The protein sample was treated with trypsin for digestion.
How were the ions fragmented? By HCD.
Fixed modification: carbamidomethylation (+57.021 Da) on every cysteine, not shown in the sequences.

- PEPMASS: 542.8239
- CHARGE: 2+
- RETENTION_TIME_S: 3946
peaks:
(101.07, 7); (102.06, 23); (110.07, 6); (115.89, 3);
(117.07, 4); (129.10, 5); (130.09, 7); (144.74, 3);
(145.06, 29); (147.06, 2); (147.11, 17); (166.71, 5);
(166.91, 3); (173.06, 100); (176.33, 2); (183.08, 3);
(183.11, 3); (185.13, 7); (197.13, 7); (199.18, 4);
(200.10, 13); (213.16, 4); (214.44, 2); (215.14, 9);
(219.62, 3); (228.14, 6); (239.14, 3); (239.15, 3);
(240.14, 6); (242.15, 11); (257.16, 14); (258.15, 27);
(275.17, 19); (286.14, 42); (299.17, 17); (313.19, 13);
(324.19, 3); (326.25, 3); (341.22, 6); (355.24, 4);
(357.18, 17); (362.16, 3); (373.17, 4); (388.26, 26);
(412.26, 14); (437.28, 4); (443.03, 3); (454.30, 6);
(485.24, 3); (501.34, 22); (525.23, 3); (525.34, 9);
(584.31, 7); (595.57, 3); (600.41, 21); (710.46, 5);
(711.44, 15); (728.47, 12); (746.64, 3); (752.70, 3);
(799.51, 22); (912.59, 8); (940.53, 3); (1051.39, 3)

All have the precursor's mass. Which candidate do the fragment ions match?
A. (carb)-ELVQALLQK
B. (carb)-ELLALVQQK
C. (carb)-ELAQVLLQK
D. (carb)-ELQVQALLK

Final answer: C, (carb)-ELAQVLLQK. Matched ions (b and y): 9 for A, 6 for B, 13 for C and 5 for D.

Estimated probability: 99%
What each peak is: 101.07: Imm-Q; 102.06: Imm-E; 129.10: y1-18; 130.09: y1-17; 145.06: a1; 147.11: y1; 173.06: b1; 185.13: internal-LA; 200.10: internal-AQ; 213.16: internal-VL; 228.14: internal-QV; 242.15: internal-LQ; 257.16: y2-18; 258.15: a2; 275.17: y2; 286.14: b2; 299.17: internal-AQV; 313.19: internal-LAQ; 326.25: internal-VLL; 341.22: internal-QVL; 355.24: internal-LLQ; 357.18: b3; 388.26: y3; 412.26: internal-LAQV; 454.30: internal-QVLL; 485.24: b4; 501.34: y4; 584.31: b5; 600.41: y5; 711.44: y6-17; 728.47: y6; 799.51: y7; 912.59: y8